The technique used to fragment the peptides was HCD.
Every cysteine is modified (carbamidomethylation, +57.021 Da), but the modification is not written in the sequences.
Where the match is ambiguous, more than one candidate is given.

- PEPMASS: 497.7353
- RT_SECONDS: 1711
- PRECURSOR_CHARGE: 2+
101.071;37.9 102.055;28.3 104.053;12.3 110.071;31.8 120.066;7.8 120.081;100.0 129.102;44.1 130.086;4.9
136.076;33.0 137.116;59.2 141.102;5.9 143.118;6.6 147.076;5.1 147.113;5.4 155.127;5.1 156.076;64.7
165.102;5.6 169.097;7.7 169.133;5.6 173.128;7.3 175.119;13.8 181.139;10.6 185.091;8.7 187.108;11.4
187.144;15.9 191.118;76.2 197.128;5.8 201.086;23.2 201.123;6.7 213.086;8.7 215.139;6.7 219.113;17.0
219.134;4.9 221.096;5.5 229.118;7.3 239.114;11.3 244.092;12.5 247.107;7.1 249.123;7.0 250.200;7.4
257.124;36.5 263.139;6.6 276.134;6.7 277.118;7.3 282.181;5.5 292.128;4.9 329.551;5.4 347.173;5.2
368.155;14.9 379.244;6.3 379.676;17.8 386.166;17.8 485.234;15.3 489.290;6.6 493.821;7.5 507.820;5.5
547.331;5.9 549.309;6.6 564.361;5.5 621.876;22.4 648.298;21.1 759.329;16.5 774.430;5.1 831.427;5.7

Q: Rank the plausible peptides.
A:
* AFQYVETH	confident

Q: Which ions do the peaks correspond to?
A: 101.071 immonium Q | 102.055 immonium E | 110.071 immonium H | 120.081 immonium F | 136.076 immonium Y | 156.076 y1 | 191.118 a2 | 201.123 internal VE-CO | 219.113 b2 | 229.118 internal VE | 239.114 y2-H2O | 257.124 y2 | 263.139 internal YV | 276.134 internal FQ | 292.128 internal QY | 347.173 b3 | 368.155 y3-H2O | 379.676 y6-H2O^2+ | 386.166 y3 | 485.234 y4 | 648.298 y5 | 759.329 y6-NH3

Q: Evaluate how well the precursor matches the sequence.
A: The computed m/z is 497.7351; the error is therefore +0.5 ppm.

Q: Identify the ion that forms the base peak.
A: The m/z 120.081 peak is immonium F, meaning the immonium ion of phenylalanine.

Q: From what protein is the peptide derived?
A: Thioredoxin-dependent peroxide reductase, mitochondrial (PRDX3, P30048), residues 218 to 225.